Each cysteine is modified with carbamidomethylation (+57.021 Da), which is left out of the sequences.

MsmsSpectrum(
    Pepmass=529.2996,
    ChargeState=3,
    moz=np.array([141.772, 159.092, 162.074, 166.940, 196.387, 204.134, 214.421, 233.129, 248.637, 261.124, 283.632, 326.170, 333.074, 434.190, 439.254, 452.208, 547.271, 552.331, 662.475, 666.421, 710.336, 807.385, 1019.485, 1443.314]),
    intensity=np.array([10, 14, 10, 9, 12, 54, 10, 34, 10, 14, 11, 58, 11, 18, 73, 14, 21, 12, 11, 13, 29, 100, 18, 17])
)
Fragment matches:
| m/z | ion |
|---|---|
| 204.134 | y2 +GK |
| 434.190 | y4 +DD |
| 547.271 | y5 +L |
| 710.336 | y6 +Y |
| 807.385 | y7 +P |
| 666.421 | b6 |
| 233.129 | int PY-CO |
| 261.124 | int PY |
| 326.170 | int PLD |
| 439.254 | int PLDL |
Top hit: KVPLDLLPYLDDGK - 90%
PTMs: none
Elemental formula: C74H120N16O22
Monoisotopic mass: 1584.8763 Da
Share of listed intensity explained: 71%
Backbone bonds with an ion: 6 of 13
Protein match: Mediator of RNA polymerase II transcription subunit 10 (mdt-10, P45966)
Observed mass: 1584.877 Da

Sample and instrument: Taxonomy: Caenorhabditis elegans. Sample details: material: whole worm lysate, RNA bait pulldown; time: gravid adult; medium: NGM plates with E. coli HB101. Protease: trypsin. Spectra were acquired on Q Exactive. Note that fragments of known charge are reported as if singly charged.